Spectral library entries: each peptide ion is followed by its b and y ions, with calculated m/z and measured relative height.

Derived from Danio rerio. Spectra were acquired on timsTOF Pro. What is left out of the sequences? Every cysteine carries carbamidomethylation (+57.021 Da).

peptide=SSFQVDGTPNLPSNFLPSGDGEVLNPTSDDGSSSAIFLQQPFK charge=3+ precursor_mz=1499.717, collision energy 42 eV
[391.234,1.000] = y3
[519.293,0.130] = y4
[549.267,0.117] = b5
[647.351,0.195] = y5
[664.294,0.428] = b6
[760.435,0.455] = y6
[822.363,0.117] = b8
[907.504,0.364] = y7
[962.968,0.662] = y18^2
[1019.989,0.260] = y19^2
[1076.531,0.286] = y20^2
[1146.543,0.169] = b11
[1397.164,0.117] = y27^2
[1676.304,0.117] = y32^2

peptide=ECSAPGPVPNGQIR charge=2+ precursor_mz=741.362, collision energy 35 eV
[288.203,0.298] = y2
[290.081,0.234] = b2
[377.113,0.695] = b3
[416.262,0.241] = y3
[448.150,0.383] = b4
[473.283,0.319] = y4
[545.202,0.085] = b5
[587.326,0.291] = y5
[602.224,0.305] = b6
[684.379,1.000] = y6
[699.277,0.298] = b7
[783.447,0.128] = y7
[798.345,0.319] = b8
[880.500,0.383] = y8
[937.521,0.298] = y9
[1009.441,0.071] = b10
[1034.574,0.411] = y10
[1105.611,0.376] = y11
[1192.643,0.241] = y12

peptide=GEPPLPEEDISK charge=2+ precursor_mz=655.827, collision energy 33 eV
[284.124,0.190] = b3
[347.229,0.397] = y3
[462.256,0.603] = y4
[591.298,1.000] = y5
[720.341,0.190] = y6
[817.394,0.397] = y7
[930.478,0.714] = y8
[1027.531,0.143] = y9
[1124.583,0.143] = y10

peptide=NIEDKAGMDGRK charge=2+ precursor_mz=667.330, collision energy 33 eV
[228.134,0.342] = b2
[357.177,0.491] = b3
[360.235,0.444] = y3
[472.204,0.252] = b4
[475.262,0.474] = y4
[600.299,0.107] = b5
[606.303,0.115] = y5
[663.324,0.632] = y6
[671.336,0.252] = b6
[728.357,0.094] = b7
[734.361,1.000] = y7
[859.398,0.150] = b8
[862.456,0.415] = y8
[974.425,0.162] = b9
[977.483,0.209] = y9
[1106.526,0.171] = y10
[1187.547,0.115] = b11

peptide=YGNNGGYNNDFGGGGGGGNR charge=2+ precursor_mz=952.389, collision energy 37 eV
[335.135,0.500] = b3
[346.183,0.352] = y3
[403.205,0.227] = y4
[449.178,0.739] = b4
[460.226,0.420] = y5
[506.199,0.455] = b5
[517.248,0.307] = y6
[563.221,0.250] = b6
[574.269,0.114] = y7
[631.291,0.375] = y8
[688.312,0.705] = y9
[726.284,0.125] = b7
[835.381,1.000] = y10
[840.327,0.239] = b8
[950.407,0.443] = y11
[1064.450,0.102] = y12
[1069.397,0.227] = b10
[1178.493,0.102] = y13
[1216.465,0.409] = b11
[1330.508,0.102] = b13
[1455.600,0.273] = y16

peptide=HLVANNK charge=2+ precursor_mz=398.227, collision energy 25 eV
[251.150,0.907] = b2
[261.156,0.407] = y2
[350.219,0.954] = b3
[375.199,1.000] = y3
[421.256,0.872] = b4
[446.236,0.267] = y4
[535.299,0.558] = b5
[545.304,0.512] = y5
[649.342,0.256] = b6
[658.388,0.314] = y6

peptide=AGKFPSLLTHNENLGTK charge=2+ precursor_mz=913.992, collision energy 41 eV
[257.161,0.814] = b3
[305.182,0.286] = y3
[404.229,1.000] = b4
[418.266,1.000] = y4
[501.282,0.286] = b5
[532.309,0.129] = y5
[588.314,0.314] = b6
[661.352,0.514] = y6
[701.398,0.257] = b7
[775.394,0.400] = y7
[814.482,0.300] = b8
[912.453,0.686] = y8
[915.530,0.129] = b9
[1013.501,0.343] = y9
[1052.589,0.643] = b10
[1126.585,0.586] = y10
[1239.669,0.500] = y11
[1295.674,0.157] = b12
[1326.701,0.800] = y12
[1409.717,0.129] = b13
[1423.754,0.129] = y13
[1522.801,0.271] = b14
[1570.822,0.129] = y14

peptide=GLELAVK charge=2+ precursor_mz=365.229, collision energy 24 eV
[246.181,0.287] = y2
[300.155,0.178] = b3
[317.218,0.375] = y3
[413.239,0.154] = b4
[430.302,0.616] = y4
[559.345,1.000] = y5
[583.345,0.042] = b6
[672.429,0.088] = y6